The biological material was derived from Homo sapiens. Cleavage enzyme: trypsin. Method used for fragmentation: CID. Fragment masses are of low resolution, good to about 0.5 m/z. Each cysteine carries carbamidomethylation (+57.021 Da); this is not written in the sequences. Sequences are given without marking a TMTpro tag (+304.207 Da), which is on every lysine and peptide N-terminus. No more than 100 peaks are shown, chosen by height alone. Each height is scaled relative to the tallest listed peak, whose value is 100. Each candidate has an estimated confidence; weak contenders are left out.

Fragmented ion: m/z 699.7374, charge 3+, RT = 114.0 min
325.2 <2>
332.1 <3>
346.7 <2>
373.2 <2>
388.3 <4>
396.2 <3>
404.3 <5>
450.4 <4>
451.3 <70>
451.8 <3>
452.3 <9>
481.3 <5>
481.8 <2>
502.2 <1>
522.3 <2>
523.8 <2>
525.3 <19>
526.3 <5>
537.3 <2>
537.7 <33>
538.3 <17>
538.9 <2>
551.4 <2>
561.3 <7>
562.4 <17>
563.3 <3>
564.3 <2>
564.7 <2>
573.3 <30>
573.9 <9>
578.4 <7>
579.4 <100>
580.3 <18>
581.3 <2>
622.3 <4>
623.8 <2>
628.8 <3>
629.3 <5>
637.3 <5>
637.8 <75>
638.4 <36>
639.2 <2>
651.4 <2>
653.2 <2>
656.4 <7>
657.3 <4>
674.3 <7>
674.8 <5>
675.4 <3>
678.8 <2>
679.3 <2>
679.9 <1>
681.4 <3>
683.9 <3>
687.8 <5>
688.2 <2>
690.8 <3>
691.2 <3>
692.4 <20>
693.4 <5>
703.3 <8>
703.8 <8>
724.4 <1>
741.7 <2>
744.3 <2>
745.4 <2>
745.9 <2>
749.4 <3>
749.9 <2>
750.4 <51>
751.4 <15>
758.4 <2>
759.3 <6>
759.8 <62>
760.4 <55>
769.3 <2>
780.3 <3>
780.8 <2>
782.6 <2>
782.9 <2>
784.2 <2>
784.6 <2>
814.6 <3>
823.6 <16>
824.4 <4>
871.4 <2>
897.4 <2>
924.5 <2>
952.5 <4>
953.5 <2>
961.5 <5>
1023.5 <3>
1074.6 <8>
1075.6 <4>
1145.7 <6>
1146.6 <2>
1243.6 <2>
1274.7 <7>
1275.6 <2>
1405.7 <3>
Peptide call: VFAQPNLAEMIQK (secure, 99%)
PTMs: only the fixed ones; Elemental formula: C83[13C]14H159N19[15N]4O25S; Monoisotopic mass: 2096.1949 Da; Precursor mass error: -2.2 ppm; Explained intensity: 65%; Protein's organism: Homo sapiens; Stretches of unproven order: P5-N6
Ion assignments:
mz,ion
451.3,y1
579.4,y2
692.4,y3
823.6,y4
952.5,y5
1023.5,y6
674.3,y9²⁺
404.3,b1
551.4,b2
622.3,b3
750.4,b4
961.5,b6
481.3,b6²⁺
1074.6,b7
537.7,b7²⁺
1145.7,b8
573.3,b8²⁺
1274.7,b9
637.8,b9²⁺
1405.7,b10
703.8,b10²⁺
759.8,b11²⁺
562.4,y2-NH3
563.3,y2-NH3 isotope
580.3,y2 isotope
693.4,y3 isotope
751.4,b4 isotope
824.4,y4 isotope
953.5,y5 isotope
1075.6,b7 isotope
1146.6,b8 isotope
1275.6,b9 isotope